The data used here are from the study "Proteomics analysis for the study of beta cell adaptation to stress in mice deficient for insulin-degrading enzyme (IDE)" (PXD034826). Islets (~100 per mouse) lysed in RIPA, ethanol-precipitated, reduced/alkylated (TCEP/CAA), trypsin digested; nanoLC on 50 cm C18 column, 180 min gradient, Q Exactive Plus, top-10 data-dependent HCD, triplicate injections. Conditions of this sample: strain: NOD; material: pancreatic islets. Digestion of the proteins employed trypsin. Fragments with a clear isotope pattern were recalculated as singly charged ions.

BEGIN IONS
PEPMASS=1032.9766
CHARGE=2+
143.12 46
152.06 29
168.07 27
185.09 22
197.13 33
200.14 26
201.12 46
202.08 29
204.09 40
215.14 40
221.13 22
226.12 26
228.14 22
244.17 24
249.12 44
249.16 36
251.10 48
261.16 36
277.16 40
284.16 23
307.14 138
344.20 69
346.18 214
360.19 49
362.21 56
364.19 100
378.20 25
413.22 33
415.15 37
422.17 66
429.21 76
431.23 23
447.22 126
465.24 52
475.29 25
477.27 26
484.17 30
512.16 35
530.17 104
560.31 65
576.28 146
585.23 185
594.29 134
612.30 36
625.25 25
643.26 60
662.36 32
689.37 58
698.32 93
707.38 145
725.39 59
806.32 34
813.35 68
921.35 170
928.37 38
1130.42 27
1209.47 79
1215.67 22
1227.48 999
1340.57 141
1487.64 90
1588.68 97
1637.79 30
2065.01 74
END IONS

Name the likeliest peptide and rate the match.
LSYLTFIPSDDDIYDC[Carbamidomethyl]K
Assignment confidence: near certain, 99%
Next best: -

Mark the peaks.
internal PS 185.09, internal LT-18 197.13, b2 201.12, internal LT 215.14, internal TF-28 221.13, internal TF 249.12, internal YL-28 249.16, internal SY 251.10, internal FI 261.16, internal YL 277.16, y2 307.14, internal LTF-18 344.20, b3-18 346.18, internal YLT-18 360.19, internal LTF 362.21, b3 364.19, internal YLT 378.20, internal PSDD 415.15, y3 422.17, internal SYLT 465.24, internal LTFI 475.29, b4 477.27, internal PSDDD 530.17, b5-18 560.31, y4 585.23, internal PSDDDI 643.26, y5 698.32, b6-18 707.38, b6 725.39, y6 813.35, y7 928.37, y9 1130.42, y10-18 1209.47, y10 1227.48, y11 1340.57, y12 1487.64, y13 1588.68

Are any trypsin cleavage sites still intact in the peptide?
It has none.